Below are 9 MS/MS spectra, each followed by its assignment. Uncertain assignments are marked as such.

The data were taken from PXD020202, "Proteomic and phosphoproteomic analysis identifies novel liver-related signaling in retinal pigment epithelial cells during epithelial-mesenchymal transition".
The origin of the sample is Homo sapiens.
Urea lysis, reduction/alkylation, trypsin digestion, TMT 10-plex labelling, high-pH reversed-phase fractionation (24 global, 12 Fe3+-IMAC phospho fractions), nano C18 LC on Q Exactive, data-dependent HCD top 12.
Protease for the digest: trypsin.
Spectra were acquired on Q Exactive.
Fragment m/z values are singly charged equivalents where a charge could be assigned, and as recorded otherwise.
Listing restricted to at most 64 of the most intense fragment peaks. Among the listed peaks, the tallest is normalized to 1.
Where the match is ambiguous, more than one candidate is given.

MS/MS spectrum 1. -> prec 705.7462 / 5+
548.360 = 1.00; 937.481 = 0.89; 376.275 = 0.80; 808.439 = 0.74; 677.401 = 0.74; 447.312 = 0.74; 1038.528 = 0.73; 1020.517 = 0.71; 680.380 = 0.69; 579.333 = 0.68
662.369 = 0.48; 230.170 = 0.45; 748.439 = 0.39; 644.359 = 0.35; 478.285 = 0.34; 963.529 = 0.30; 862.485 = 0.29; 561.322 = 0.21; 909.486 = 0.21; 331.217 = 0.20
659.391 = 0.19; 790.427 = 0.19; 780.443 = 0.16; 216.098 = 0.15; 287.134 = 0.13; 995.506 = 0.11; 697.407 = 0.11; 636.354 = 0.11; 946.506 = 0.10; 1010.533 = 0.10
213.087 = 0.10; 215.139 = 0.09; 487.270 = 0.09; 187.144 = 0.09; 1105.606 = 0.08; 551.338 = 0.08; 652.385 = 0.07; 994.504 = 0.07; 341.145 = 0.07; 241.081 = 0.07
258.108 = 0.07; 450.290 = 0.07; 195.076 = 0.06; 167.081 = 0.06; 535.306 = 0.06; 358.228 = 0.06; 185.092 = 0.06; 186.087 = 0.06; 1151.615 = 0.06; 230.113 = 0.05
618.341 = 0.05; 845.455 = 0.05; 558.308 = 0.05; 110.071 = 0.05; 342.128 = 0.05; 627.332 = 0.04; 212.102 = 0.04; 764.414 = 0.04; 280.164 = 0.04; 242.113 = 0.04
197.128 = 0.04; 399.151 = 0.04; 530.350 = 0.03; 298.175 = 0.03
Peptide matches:
* [TMT6plex]-QEAS[Phospho]TGQSPEDHASLAPPLSPDHSSLEAK[TMT6plex], 30%
* [TMT6plex]-QEASTGQS[Phospho]PEDHASLAPPLSPDHSSLEAK[TMT6plex], 10%
* [TMT6plex]-QEAST[Phospho]GQSPEDHASLAPPLSPDHSSLEAK[TMT6plex], 10%
Localization is not certain.
Measured neutral mass: 3523.695 Da
Matched peaks (first sequence): 376.28 -> y1 | 447.31 -> y2 | 358.23 -> b1 | 487.27 -> b2 | 558.31 -> b3 | 627.33 -> b4-H3PO4 | 110.07 -> imm. H | 230.17 -> whole tag

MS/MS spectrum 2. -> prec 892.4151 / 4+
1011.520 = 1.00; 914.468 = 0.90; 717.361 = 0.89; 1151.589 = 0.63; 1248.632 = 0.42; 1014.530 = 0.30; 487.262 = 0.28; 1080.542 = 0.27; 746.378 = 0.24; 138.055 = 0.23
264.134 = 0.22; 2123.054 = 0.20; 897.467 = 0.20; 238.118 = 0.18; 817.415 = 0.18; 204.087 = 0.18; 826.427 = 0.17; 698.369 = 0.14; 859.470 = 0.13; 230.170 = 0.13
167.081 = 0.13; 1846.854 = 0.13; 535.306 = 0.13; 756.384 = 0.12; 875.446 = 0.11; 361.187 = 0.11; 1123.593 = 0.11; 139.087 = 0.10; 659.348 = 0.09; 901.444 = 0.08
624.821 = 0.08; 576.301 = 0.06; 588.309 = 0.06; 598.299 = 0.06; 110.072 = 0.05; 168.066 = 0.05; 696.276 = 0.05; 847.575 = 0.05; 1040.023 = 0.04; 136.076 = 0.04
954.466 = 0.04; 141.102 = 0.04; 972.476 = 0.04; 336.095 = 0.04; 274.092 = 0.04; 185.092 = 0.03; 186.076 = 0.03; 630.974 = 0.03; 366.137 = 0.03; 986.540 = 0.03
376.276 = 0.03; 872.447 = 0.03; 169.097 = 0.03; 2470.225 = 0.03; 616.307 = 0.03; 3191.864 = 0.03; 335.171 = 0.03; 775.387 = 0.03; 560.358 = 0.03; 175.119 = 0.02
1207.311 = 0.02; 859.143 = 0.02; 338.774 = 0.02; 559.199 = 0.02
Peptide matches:
* [TMT6plex]-VESGDPSLHPPPS[Phospho]PGTPSATPAS[Phospho]PPASATPSQR, 85%
Chemical formula: C144[13C]4H235N40[15N]O57P2
Calculated monoisotopic mass: 3565.6330 Da
Precursor error: -0.5 ppm
Measured neutral mass: 3565.631 Da
Matched peaks: 175.12 -> y1 | 487.26 -> y4 | 588.31 -> y5 | 659.35 -> y6 | 746.38 -> y7 | 817.42 -> y8 | 914.47 -> y9 | 1011.52 -> y10 | 717.36 -> b5 | 901.44 -> b7 | 1014.53 -> b8 | 1151.59 -> b9 | 576.30 -> b9 2+ | 1248.63 -> b10 | 624.82 -> b10 2+ | 1080.54 -> y11-H3PO4 | 756.38 -> b13-H3PO4 2+ | 1846.85 -> b16-H2O | 2123.05 -> b20-H3PO4 | 986.54 -> a8 | 1123.59 -> a9 | 141.10 -> internal-PA-CO | 167.08 -> internal-PS-H2O | 169.10 -> internal-PA | 185.09 -> internal-PS | 336.10 -> internal-PAS[Phospho] | 110.07 -> imm. H | 230.17 -> whole tag

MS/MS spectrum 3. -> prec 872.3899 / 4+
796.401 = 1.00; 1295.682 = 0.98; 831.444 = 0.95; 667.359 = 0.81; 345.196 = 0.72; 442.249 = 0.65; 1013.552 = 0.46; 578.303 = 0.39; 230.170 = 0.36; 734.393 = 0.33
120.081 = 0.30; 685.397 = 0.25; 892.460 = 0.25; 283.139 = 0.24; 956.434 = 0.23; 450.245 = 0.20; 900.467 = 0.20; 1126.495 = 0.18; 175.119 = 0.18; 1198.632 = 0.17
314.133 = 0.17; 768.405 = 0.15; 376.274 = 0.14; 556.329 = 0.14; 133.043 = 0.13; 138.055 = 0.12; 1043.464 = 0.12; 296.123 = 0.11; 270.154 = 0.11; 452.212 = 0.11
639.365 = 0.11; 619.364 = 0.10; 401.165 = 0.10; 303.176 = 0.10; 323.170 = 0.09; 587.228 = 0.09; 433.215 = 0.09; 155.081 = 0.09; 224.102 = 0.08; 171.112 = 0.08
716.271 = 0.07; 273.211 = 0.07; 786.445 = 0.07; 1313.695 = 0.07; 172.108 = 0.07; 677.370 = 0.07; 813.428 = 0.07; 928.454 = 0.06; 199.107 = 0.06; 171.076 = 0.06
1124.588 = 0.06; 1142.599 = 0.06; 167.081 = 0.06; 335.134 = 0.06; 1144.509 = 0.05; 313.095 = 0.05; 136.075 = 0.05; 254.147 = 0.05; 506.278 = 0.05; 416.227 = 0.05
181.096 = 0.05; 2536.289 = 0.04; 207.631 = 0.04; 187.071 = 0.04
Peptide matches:
* [TMT6plex]-DPPQEC[Carbamidomethyl]STFSPTDSGEEPGQLS[Phospho]PGVQFQR, 99%
Chemical formula: C142[13C]4H222N38[15N]O56PS
Calculated monoisotopic mass: 3485.5285 Da
Precursor error: +0.6 ppm
Measured neutral mass: 3485.530 Da
Matched peaks: 175.12 -> y1 | 303.18 -> y2 | 450.25 -> y3 | 578.30 -> y4 | 677.37 -> y5 | 734.39 -> y6 | 831.44 -> y7 | 416.23 -> y7 2+ | 345.20 -> b1 | 442.25 -> b2 | 667.36 -> b4 | 796.40 -> b5 | 956.43 -> b6 | 1043.46 -> b7 | 1144.51 -> b8 | 433.22 -> y3-NH3 | 900.47 -> y8-H3PO4 | 1013.55 -> y9-H3PO4 | 1198.63 -> y11-H3PO4 | 1295.68 -> y12-H3PO4 | 1126.50 -> b8-H2O | 639.37 -> a4 | 768.41 -> a5 | 155.08 -> internal-PG | 171.11 -> internal-PT-CO | 181.10 -> internal-PT-H2O | 187.07 -> internal-GE | 199.11 -> internal-PT | 254.15 -> internal-PGV | 283.14 -> internal-PGQ | 296.12 -> internal-PTD-H2O | 314.13 -> internal-PTD | 323.17 -> internal-PPQ | 401.17 -> internal-SPTD | 452.21 -> internal-PPQE | 587.23 -> internal-PTDSGE | 120.08 -> imm. F | 133.04 -> imm. C(cam) | 230.17 -> whole tag

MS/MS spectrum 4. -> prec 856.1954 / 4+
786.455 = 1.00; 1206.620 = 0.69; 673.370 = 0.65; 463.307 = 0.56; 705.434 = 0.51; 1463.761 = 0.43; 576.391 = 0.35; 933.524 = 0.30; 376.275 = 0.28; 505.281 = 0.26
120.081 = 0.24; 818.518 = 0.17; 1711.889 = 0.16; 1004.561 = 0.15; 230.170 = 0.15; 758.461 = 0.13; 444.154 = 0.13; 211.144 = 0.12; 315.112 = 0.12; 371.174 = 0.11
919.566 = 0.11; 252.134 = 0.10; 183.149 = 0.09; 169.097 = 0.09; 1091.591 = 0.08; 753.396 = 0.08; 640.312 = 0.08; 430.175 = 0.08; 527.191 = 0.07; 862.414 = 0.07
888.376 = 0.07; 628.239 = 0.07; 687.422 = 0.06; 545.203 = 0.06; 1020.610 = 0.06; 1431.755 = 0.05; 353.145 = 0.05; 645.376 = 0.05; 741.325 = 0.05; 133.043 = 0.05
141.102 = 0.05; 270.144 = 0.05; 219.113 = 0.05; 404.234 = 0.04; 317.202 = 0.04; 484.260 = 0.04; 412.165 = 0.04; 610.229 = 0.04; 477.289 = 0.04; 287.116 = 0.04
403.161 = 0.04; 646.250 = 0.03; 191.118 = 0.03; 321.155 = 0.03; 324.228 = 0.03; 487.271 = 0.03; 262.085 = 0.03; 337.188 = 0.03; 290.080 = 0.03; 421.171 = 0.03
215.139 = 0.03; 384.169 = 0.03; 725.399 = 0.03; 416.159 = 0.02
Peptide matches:
* [TMT6plex]-SSTPAIFASDPATC[Carbamidomethyl]PIIPGC[Carbamidomethyl]ETTIEISK[TMT6plex], 99%
Chemical formula: C144[13C]8H247N33[15N]2O49S2
Calculated monoisotopic mass: 3420.7562 Da
Precursor error: -1.1 ppm
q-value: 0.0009
Measured neutral mass: 3420.752 Da
Matched peaks: 376.28 -> y1 | 463.31 -> y2 | 576.39 -> y3 | 705.43 -> y4 | 818.52 -> y5 | 919.57 -> y6 | 1020.61 -> y7 | 1463.76 -> y11 | 317.20 -> b1 | 404.23 -> b2 | 505.28 -> b3 | 673.37 -> b5 | 786.46 -> b6 | 933.52 -> b7 | 1004.56 -> b8 | 1091.59 -> b9 | 1206.62 -> b10 | 687.42 -> y4-H2O | 487.27 -> b3-H2O | 477.29 -> a3 | 645.38 -> a5 | 758.46 -> a6 | 141.10 -> internal-PA-CO | 169.10 -> internal-PA | 183.15 -> internal-PI-CO | 191.12 -> internal-FA-CO | 211.14 -> internal-PI | 215.14 -> internal-TI | 219.11 -> internal-FA | 252.13 -> internal-TPA-H2O | 262.09 -> internal-TC[Carbamidomethyl] | 270.14 -> internal-TPA | 290.08 -> internal-C[Carbamidomethyl]E | 315.11 -> internal-PGC[Carbamidomethyl] | 324.23 -> internal-PII | 371.17 -> internal-C[Carbamidomethyl]PI | 421.17 -> internal-FASD | 430.18 -> internal-PATC[Carbamidomethyl] | 444.15 -> internal-PGC[Carbamidomethyl]E | 484.26 -> internal-C[Carbamidomethyl]PII | 545.20 -> internal-PGC[Carbamidomethyl]ET | 640.31 -> internal-PATC[Carbamidomethyl]PI | 646.25 -> internal-PGC[Carbamidomethyl]ETT | 120.08 -> imm. F | 133.04 -> imm. C(cam) | 230.17 -> whole tag

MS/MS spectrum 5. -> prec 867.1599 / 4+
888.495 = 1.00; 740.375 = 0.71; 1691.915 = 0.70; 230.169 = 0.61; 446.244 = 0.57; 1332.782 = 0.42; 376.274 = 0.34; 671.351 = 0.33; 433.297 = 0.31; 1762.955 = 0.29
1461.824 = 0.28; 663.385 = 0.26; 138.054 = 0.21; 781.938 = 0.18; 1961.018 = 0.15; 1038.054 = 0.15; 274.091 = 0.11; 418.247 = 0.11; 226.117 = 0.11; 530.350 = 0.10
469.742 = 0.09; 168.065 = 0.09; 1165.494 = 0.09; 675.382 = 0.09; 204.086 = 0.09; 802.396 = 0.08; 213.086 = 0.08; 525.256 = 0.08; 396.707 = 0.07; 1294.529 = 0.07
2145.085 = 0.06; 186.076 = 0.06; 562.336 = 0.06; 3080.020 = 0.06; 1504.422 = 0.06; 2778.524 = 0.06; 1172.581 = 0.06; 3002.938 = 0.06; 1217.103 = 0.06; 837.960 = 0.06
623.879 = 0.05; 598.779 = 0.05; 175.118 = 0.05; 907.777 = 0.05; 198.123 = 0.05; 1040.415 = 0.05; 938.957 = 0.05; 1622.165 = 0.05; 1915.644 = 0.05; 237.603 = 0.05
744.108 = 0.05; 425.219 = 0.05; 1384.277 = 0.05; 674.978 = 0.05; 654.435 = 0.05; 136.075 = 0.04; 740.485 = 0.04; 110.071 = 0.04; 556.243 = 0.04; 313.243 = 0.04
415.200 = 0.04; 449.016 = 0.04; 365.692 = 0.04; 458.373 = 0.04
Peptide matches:
* [TMT6plex]-SEPQS[Phospho]PTEELS[Phospho]EAETESK[TMT6plex]PQTEGK[TMT6plex], 98%
Chemical formula: C131[13C]12H234N31[15N]3O60P2
Calculated monoisotopic mass: 3464.6093 Da
Precursor error: +0.3 ppm
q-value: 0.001
Measured neutral mass: 3464.610 Da
Matched peaks: 376.27 -> y1 | 433.30 -> y2 | 562.34 -> y3 | 663.39 -> y4 | 888.50 -> y6 | 1332.78 -> y8 | 1461.82 -> y9 | 781.94 -> y10 2+ | 1691.92 -> y11 | 1762.96 -> y12 | 446.24 -> b2 | 671.35 -> b4 | 1165.49 -> b8 | 1294.53 -> b9 | 1961.02 -> y14-H3PO4 | 740.38 -> b5-H3PO4 | 418.25 -> a2 | 198.12 -> internal-PQ-CO | 226.12 -> internal-PQ | 675.38 -> internal-TESK[TMT6plex] | 230.17 -> whole tag

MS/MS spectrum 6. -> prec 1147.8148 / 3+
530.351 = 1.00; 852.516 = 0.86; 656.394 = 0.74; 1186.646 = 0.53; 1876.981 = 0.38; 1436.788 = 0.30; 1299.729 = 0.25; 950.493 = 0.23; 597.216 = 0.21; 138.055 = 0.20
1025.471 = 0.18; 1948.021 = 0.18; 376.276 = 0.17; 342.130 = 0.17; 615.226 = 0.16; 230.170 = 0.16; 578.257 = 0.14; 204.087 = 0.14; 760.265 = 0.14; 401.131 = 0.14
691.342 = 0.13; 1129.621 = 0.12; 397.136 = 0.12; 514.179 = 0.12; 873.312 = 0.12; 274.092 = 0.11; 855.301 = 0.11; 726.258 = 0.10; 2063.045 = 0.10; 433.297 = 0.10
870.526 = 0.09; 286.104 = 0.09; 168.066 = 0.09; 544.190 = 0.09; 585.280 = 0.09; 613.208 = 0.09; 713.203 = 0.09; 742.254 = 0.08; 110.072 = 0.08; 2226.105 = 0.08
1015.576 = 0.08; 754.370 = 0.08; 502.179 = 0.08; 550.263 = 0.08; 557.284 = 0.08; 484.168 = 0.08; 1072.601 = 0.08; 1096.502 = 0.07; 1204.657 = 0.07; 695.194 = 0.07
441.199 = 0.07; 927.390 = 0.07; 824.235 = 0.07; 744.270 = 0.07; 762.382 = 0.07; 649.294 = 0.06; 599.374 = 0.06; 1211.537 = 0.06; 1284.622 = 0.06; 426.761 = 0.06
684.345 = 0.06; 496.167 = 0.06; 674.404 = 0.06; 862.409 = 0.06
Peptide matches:
* [Acetyl]-ASES[Phospho]DTEEFYDAPEDVHLGGGYPVGS[Phospho]PGK[TMT6plex], 65%
* [Acetyl]-AS[Phospho]ESDTEEFYDAPEDVHLGGGYPVGS[Phospho]PGK[TMT6plex], 25%
* [Acetyl]-ASESDT[Phospho]EEFYDAPEDVHLGGGYPVGS[Phospho]PGK[TMT6plex], 5%
Localization is not certain.
Measured neutral mass: 3440.423 Da
Matched peaks (first sequence): 376.28 -> y1 | 433.30 -> y2 | 530.35 -> y3 | 754.37 -> y5 | 950.49 -> y7 | 557.28 -> y8 2+ | 1284.62 -> y11 | 713.20 -> b6 | 599.37 -> y4-H3PO4 | 656.39 -> y5-H3PO4 | 852.52 -> y7-H3PO4 | 426.76 -> y7-H3PO4 2+ | 1015.58 -> y8-H3PO4 | 1072.60 -> y9-H3PO4 | 1129.62 -> y10-H3PO4 | 1186.65 -> y11-H3PO4 | 1299.73 -> y12-H3PO4 | 1436.79 -> y13-H3PO4 | 1876.98 -> y17-H3PO4 | 1948.02 -> y18-H3PO4 | 2063.05 -> y19-H3PO4 | 2226.11 -> y20-H3PO4 | 514.18 -> b5-H3PO4 | 615.23 -> b6-H3PO4 | 695.19 -> b6-H2O | 744.27 -> b7-H3PO4 | 824.24 -> b7-H2O | 873.31 -> b8-H3PO4 | 342.13 -> internal-PED | 441.20 -> internal-PEDV | 578.26 -> internal-PEDVH | 691.34 -> internal-PEDVHL | 110.07 -> imm. H | 230.17 -> whole tag

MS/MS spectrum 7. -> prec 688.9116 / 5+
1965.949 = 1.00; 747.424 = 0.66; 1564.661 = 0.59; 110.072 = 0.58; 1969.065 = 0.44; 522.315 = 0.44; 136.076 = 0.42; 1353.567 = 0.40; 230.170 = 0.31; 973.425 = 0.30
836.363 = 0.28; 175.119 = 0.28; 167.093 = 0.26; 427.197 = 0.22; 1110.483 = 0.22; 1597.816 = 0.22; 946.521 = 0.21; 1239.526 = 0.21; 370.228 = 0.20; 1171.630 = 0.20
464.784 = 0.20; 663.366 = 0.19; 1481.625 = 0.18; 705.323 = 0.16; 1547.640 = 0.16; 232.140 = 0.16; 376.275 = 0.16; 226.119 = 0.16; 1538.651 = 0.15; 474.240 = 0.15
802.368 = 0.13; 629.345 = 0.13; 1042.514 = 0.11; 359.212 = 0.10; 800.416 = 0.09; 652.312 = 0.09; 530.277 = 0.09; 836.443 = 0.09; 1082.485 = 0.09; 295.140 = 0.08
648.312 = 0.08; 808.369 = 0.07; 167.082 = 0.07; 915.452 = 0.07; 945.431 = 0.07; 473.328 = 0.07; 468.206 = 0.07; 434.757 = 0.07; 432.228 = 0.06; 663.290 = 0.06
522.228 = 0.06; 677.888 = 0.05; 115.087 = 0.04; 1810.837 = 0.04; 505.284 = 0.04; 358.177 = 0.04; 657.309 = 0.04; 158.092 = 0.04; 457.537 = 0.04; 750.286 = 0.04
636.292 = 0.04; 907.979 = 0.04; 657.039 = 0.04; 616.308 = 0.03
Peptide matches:
* [TMT6plex]-EDSSGMHHENQTYPPYS[Phospho]PQAQPQPIHR, 90%
Chemical formula: C142[13C]4H216N42[15N]O50PS
Calculated monoisotopic mass: 3439.5244 Da
Precursor error: -0.8 ppm
Measured neutral mass: 3439.522 Da
Matched peaks: 175.12 -> y1 | 522.32 -> y4 | 747.42 -> y6 | 946.52 -> y8 | 1171.63 -> y10 | 359.21 -> b1 | 474.24 -> b2 | 705.32 -> b5 | 836.36 -> b6 | 973.43 -> b7 | 1110.48 -> b8 | 1239.53 -> b9 | 1353.57 -> b10 | 1481.63 -> b11 | 158.09 -> y1-NH3 | 505.28 -> y4-NH3 | 1597.82 -> y14-H3PO4 | 1564.66 -> b12-H2O | 808.37 -> a6 | 945.43 -> a7 | 1082.49 -> a8 | 226.12 -> internal-PQ | 358.18 -> internal-YPP | 750.29 -> internal-PPYS[Phospho]PQ | 110.07 -> imm. H | 136.08 -> imm. Y | 230.17 -> whole tag

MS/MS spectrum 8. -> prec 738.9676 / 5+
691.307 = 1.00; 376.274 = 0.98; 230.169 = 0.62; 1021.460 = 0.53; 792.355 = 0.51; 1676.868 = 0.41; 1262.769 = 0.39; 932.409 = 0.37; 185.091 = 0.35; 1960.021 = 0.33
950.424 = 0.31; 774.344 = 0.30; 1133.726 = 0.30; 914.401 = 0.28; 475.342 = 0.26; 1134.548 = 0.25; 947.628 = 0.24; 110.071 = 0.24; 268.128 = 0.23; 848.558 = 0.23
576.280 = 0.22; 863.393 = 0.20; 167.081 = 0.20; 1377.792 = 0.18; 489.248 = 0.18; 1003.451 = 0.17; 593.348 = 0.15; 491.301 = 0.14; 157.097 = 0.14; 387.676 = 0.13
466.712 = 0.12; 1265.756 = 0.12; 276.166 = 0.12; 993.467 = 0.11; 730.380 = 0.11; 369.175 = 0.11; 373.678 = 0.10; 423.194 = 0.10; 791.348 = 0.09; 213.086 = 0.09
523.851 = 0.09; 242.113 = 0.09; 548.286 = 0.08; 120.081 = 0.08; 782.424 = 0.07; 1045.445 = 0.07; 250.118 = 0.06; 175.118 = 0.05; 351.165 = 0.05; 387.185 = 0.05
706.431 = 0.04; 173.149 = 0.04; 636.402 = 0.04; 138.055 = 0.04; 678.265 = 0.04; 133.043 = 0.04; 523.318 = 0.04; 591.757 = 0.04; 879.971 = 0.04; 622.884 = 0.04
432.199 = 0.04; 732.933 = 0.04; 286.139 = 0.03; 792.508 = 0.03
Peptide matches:
* [TMT6plex]-DSGSDTASAIIPSTTPSVDS[Phospho]DDESVVK[TMT6plex]DK[TMT6plex], 35%
* [TMT6plex]-DSGSDTASAIIPSTT[Phospho]PSVDSDDESVVK[TMT6plex]DK[TMT6plex], 25%
* [TMT6plex]-DSGSDTASAIIPSTTPS[Phospho]VDSDDESVVK[TMT6plex]DK[TMT6plex], 20%
* [TMT6plex]-DSGSDTASAIIPS[Phospho]TTPSVDSDDESVVK[TMT6plex]DK[TMT6plex], 5%
Localization is not certain.
Measured neutral mass: 3689.802 Da
Matched peaks (first sequence): 376.27 -> y1 | 491.30 -> y2 | 848.56 -> y3 | 947.63 -> y4 | 523.85 -> y5 2+ | 1133.73 -> y6 | 1262.77 -> y7 | 1377.79 -> y8 | 489.25 -> b3 | 576.28 -> b4 | 691.31 -> b5 | 792.36 -> b6 | 863.39 -> b7 | 950.42 -> b8 | 1021.46 -> b9 | 1134.55 -> b10 | 622.88 -> y7-H2O 2+ | 1676.87 -> y11-H3PO4 | 1960.02 -> y14-H3PO4 | 774.34 -> b6-H2O | 932.41 -> b8-H2O | 1003.45 -> b9-H2O | 548.29 -> a4 | 993.47 -> a9 | 157.10 -> internal-PS-CO | 167.08 -> internal-PS-H2O | 185.09 -> internal-PS | 268.13 -> internal-PST-H2O | 286.14 -> internal-PST | 387.19 -> internal-PSTT | 230.17 -> whole tag

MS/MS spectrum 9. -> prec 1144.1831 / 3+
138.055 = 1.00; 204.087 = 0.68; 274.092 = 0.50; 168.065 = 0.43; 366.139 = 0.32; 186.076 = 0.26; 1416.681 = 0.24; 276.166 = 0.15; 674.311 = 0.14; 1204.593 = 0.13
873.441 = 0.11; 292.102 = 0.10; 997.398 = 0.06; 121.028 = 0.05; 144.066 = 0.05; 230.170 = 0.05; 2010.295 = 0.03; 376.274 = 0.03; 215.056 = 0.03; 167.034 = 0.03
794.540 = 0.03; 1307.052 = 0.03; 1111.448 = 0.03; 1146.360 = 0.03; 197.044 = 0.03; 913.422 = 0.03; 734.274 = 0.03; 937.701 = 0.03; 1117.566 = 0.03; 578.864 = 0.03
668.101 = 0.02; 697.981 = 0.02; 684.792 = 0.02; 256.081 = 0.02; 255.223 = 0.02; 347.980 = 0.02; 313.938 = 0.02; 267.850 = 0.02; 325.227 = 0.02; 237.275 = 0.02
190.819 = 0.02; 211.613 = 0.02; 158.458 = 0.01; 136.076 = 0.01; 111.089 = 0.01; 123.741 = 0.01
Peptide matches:
* [TMT6plex]-TC[Carbamidomethyl]NS[Phospho]PQNSTDSVSDIVPDSPFPGALGSDTR, 90%
Chemical formula: C136[13C]4H222N38[15N]O57PS
Calculated monoisotopic mass: 3429.5235 Da
Precursor error: +1.2 ppm
Measured neutral mass: 3429.527 Da
Matched peaks: 276.17 -> y2 | 873.44 -> y9 | 1117.57 -> y11 | 1204.59 -> y12 | 1416.68 -> y14 | 997.40 -> b6 | 1111.45 -> b7 | 674.31 -> b4-H3PO4 | 230.17 -> whole tag